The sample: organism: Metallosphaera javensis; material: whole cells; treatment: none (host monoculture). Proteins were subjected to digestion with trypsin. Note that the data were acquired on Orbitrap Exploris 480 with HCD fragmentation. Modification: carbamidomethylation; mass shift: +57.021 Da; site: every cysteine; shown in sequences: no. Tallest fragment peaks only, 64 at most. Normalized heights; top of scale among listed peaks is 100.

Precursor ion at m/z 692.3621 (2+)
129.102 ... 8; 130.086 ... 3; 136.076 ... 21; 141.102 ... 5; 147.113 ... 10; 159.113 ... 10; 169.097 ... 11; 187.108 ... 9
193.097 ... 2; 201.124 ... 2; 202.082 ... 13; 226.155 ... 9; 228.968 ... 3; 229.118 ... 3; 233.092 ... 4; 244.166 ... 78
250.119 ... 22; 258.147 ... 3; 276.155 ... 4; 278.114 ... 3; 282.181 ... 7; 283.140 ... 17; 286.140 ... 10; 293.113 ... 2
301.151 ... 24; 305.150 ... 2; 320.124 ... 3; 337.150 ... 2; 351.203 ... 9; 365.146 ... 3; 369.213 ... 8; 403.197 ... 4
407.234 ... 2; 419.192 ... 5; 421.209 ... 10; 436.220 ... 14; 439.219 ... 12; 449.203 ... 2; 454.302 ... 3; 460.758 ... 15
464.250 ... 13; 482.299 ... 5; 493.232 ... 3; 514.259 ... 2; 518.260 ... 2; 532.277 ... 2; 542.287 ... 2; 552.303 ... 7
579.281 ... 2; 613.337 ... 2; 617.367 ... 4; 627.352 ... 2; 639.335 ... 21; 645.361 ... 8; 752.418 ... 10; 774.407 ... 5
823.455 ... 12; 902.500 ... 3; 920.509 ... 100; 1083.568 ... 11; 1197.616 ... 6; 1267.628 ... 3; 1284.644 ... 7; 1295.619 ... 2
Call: VSNYPAISLYEK
Conf.: 0.99
Close rivals: none
Elemental formula: C64H98N14O20; Calculated monoisotopic mass: 1382.7082 Da; Matched intensity: 68%; Bond coverage: 11 of 11; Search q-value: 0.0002; Measured neutral mass: 1382.710 Da; Residues the ladder does not order: none
Peak labels: 920.509: y(8), 301.151: b(3), 250.119: int. NY-CO, 136.076: imm Y, 639.335: y(5), 283.140: b(3)-H2O, 460.758: y(8)++, 202.082: int. SN, 823.455: y(7), 439.219: y(3), 169.097: b(2)-H2O, 1083.568: y(9), 147.113: y(1), 421.209: y(3)-H2O, 159.113: a(2), 752.418: y(6), 187.108: b(2), 645.361: int. PAISLY, 129.102: y(1)-H2O, 369.213: int. PAIS, 552.303: y(4), 282.181: int. PAI, 1284.644: y(11), 1197.616: y(10), 482.299: int. PAISL, 276.155: y(2), 365.146: int. SNY, 902.500: y(8)-H2O, 278.114: int. NY, 1267.628: y(11)-NH3, 493.232: int. SLYE, 258.147: y(2)-H2O, 130.086: y(1)-NH3, 542.287: y(9)++, 201.124: int. IS, 293.113: int. YE